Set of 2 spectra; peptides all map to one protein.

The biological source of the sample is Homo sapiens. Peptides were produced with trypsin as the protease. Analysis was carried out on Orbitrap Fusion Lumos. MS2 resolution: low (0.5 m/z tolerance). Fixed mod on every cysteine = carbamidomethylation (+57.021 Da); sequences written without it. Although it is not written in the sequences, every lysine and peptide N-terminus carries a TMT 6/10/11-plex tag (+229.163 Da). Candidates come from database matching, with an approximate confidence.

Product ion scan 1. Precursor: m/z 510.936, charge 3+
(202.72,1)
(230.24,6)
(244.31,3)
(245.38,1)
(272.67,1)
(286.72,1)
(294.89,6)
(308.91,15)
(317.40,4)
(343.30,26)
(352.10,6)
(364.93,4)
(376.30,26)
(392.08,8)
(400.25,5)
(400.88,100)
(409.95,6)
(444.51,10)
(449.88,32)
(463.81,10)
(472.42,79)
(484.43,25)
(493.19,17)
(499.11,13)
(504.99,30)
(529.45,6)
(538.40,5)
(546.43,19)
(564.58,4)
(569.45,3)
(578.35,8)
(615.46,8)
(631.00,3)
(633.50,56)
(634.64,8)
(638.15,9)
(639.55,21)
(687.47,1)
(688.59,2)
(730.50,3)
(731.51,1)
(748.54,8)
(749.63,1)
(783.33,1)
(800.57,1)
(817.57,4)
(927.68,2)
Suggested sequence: RTES[Phospho]DSGLK
Est. probability: 95%
Not ruled out: RT[Phospho]ESDSGLK, probability 5%
The peaks do not settle the modification site.
Peaks accounted for under the best match:
(202.72,1) (?)
(230.24,6) (?)
(244.31,3) (b2++)
(245.38,1) (?)
(272.67,1) (?)
(286.72,1) (?)
(294.89,6) (?)
(308.91,15) (b3++ or y4-NH3++)
(317.40,4) (y4++)
(343.30,26) (b4-H3PO4++)
(352.10,6) (?)
(364.93,4) (?)
(376.30,26) (y1)
(392.08,8) (b4++)
(400.25,5) (?)
(400.88,100) (b5-H3PO4++)
(409.95,6) (?)
(444.51,10) (b6-H3PO4++)
(449.88,32) (b5++)
(463.81,10) (?)
(472.42,79) (y2-NH3 or b7-H3PO4++)
(484.43,25) (b6-H2O++)
(493.19,17) (b6++)
(499.11,13) (?)
(504.99,30) (precursor-H2O+++)
(529.45,6) (?)
(538.40,5) (?)
(546.43,19) (y3)
(564.58,4) (?)
(569.45,3) (b8-H2O++)
(578.35,8) (b8++)
(615.46,8) (y4-H2O)
(631.00,3) (?)
(633.50,56) (y4)
(634.64,8) (y4 iso1)
(638.15,9) (?)
(639.55,21) (?)
(687.47,1) (?)
(688.59,2) (?)
(730.50,3) (y5-H2O)
(731.51,1) (y5-H2O iso1)
(748.54,8) (y5)
(749.63,1) (y5 iso1)
(783.33,1) (b4)
(800.57,1) (b5-H3PO4)
(817.57,4) (y6-H3PO4)
(927.68,2) (?)

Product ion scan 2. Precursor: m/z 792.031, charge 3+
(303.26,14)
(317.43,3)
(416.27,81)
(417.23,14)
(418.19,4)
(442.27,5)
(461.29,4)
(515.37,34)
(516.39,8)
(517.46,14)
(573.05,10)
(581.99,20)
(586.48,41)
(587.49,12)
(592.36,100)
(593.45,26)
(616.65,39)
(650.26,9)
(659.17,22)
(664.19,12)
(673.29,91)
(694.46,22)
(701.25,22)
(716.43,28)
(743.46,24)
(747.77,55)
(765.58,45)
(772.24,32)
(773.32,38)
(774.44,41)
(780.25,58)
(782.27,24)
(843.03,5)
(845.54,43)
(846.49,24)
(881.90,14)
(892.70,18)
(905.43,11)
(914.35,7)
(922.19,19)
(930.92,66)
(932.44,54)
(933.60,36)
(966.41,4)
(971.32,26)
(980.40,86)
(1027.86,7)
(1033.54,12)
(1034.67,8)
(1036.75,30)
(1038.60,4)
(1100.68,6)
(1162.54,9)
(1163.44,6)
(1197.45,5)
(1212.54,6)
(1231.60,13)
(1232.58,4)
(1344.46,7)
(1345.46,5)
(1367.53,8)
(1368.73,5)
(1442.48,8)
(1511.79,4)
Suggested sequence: SSGMPTDQES[Phospho]LSSGDAVLQR
Est. probability: 90%
Not ruled out: SSGMPTDQESLS[Phospho]SGDAVLQR, probability 5%
The peaks do not settle the modification site.
Peaks accounted for under the best match:
(303.26,14) (y2)
(317.43,3) (b1)
(416.27,81) (y3)
(417.23,14) (y3 iso1)
(418.19,4) (?)
(442.27,5) (?)
(461.29,4) (b3)
(515.37,34) (y4)
(516.39,8) (y4 iso1)
(517.46,14) (b8++)
(573.05,10) (?)
(581.99,20) (b9++)
(586.48,41) (y5)
(587.49,12) (y5 iso1)
(592.36,100) (b4)
(593.45,26) (b4 iso1)
(616.65,39) (b10-H3PO4++)
(650.26,9) (?)
(659.17,22) (?)
(664.19,12) (?)
(673.29,91) (?)
(694.46,22) (?)
(701.25,22) (?)
(716.43,28) (b12-H3PO4++)
(743.46,24) (?)
(747.77,55) (?)
(765.58,45) (b12++)
(772.24,32) (?)
(773.32,38) (?)
(774.44,41) (?)
(780.25,58) (?)
(782.27,24) (?)
(843.03,5) (y16-H3PO4++)
(845.54,43) (y8)
(846.49,24) (y8 iso1)
(881.90,14) (?)
(892.70,18) (?)
(905.43,11) (b7)
(914.35,7) (?)
(922.19,19) (?)
(930.92,66) (?)
(932.44,54) (y9)
(933.60,36) (y9 iso1)
(966.41,4) (?)
(971.32,26) (?)
(980.40,86) (b17++ or y19-H3PO4++)
(1027.86,7) (?)
(1033.54,12) (b8)
(1034.67,8) (b8 iso1)
(1036.75,30) (b18++)
(1038.60,4) (?)
(1100.68,6) (b19++)
(1162.54,9) (b9)
(1163.44,6) (b9 iso1)
(1197.45,5) (?)
(1212.54,6) (y11)
(1231.60,13) (b10-H3PO4)
(1232.58,4) (b10-H3PO4 iso1)
(1344.46,7) (?)
(1345.46,5) (?)
(1367.53,8) (?)
(1368.73,5) (?)
(1442.48,8) (?)
(1511.79,4) (?)

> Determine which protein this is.
A-kinase anchor protein 13 (AKAP13, Q12802).